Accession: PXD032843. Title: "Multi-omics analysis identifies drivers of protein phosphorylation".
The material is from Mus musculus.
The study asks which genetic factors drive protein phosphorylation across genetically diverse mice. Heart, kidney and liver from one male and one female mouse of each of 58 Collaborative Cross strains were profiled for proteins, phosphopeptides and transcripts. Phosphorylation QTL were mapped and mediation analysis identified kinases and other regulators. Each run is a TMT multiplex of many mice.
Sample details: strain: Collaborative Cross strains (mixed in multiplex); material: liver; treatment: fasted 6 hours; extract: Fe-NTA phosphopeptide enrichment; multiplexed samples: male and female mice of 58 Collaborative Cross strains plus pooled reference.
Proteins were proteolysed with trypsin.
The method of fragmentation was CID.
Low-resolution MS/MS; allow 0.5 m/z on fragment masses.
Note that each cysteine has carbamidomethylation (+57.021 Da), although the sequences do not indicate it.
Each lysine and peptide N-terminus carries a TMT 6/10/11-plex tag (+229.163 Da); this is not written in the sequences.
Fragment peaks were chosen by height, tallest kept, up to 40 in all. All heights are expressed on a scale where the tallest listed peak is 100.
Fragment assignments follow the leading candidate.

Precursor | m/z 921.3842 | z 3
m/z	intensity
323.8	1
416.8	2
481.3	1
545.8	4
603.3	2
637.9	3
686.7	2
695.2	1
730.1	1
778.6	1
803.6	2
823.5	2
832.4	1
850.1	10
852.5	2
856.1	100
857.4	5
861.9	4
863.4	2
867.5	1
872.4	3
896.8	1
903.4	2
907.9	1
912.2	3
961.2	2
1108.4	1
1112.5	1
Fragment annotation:
m/z 545.8: y8^2
m/z 637.9: y10-98^2
Sequence: IACEEEFS(ph)DS(ph)DEEGEGGRK
Certainty: fairly confident
Chemical formula: C101[13C]8H172N26[15N]2O49P2S
Theoretical neutral mass: 2761.1233 Da
Precursor error: +2.7 ppm
Cleavages seen: 1 of 18
Taxon: Mus musculus